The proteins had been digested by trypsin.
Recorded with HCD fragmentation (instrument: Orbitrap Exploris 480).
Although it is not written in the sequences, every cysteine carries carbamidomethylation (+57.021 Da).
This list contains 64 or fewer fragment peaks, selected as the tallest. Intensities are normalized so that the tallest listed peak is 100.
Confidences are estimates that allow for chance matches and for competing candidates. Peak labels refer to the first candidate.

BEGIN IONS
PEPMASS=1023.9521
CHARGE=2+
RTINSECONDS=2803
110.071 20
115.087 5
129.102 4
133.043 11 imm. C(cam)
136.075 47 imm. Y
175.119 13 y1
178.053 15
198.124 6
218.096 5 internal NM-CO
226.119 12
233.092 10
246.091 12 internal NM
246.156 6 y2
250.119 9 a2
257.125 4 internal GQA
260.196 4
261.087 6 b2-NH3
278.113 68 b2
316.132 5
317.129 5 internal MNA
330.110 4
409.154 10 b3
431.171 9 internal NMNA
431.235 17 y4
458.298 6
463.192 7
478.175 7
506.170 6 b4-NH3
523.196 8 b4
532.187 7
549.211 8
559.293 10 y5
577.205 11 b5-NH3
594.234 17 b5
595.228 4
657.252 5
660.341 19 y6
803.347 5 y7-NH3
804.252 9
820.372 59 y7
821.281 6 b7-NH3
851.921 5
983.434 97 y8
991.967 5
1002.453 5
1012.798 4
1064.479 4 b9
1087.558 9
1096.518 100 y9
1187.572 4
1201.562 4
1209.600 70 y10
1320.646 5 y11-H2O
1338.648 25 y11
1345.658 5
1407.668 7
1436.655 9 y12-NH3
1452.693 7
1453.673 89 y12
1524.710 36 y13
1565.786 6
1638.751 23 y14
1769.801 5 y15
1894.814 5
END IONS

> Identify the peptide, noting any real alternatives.
YNMNAN(deam)EILYCTQGQAR
Chance of being right: 0.99
Could also be: n/a